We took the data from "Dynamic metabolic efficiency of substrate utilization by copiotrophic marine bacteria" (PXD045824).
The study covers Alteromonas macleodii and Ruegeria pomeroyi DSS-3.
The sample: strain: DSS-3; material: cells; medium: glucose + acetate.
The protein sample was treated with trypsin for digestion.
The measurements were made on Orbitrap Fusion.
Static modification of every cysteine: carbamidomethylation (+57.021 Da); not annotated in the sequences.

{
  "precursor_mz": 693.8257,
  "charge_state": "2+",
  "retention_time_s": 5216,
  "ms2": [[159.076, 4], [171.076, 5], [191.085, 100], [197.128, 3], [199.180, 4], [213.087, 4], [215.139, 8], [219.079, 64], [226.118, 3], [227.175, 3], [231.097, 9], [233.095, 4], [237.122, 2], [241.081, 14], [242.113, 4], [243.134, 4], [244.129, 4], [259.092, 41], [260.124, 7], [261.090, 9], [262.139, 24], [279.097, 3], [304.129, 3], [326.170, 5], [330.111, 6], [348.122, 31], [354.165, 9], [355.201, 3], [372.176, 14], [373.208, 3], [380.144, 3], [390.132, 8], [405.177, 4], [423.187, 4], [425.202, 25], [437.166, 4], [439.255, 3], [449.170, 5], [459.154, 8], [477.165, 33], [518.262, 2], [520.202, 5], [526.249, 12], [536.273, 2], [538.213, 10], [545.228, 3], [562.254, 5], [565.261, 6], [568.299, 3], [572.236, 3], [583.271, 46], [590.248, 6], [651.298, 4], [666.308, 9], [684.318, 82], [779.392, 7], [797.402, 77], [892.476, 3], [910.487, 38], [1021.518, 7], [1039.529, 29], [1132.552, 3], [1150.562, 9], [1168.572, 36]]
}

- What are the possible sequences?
  SMEEIITGTYDK (confidence 99%)

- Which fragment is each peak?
  159.076 → TG internal
191.085 → a2+
197.128 → IT-H2O internal
199.180 → II-CO internal
215.139 → IT internal
219.079 → b2+
227.175 → II internal
231.097 → EE-CO internal
233.095 → ME-CO internal
241.081 → EE-H2O internal
242.113 → TGT-H2O internal
243.134 → EI internal
244.129 → y2-H2O+
259.092 → EE internal
260.124 → TGT internal
261.090 → ME internal
262.139 → y2+
279.097 → YD internal
330.111 → b3-H2O+
348.122 → b3+
354.165 → EEI-H2O internal
372.176 → EEI internal
373.208 → ITGT internal
380.144 → TYD internal
390.132 → MEE internal
423.187 → TGTY internal
425.202 → y3+
437.166 → GTYD internal
449.170 → a4+
459.154 → b4-H2O+
477.165 → b4+
526.249 → y4+
562.254 → a5+
565.261 → y5-H2O+
572.236 → b5-H2O+
583.271 → y5+
590.248 → b5+
666.308 → y6-H2O+
684.318 → y6+
779.392 → y7-H2O+
797.402 → y7+
892.476 → y8-H2O+
910.487 → y8+
1021.518 → y9-H2O+
1039.529 → y9+
1150.562 → y10-H2O+
1168.572 → y10+

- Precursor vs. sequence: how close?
  theoretical_mz=693.8265; error=-1.2 ppm.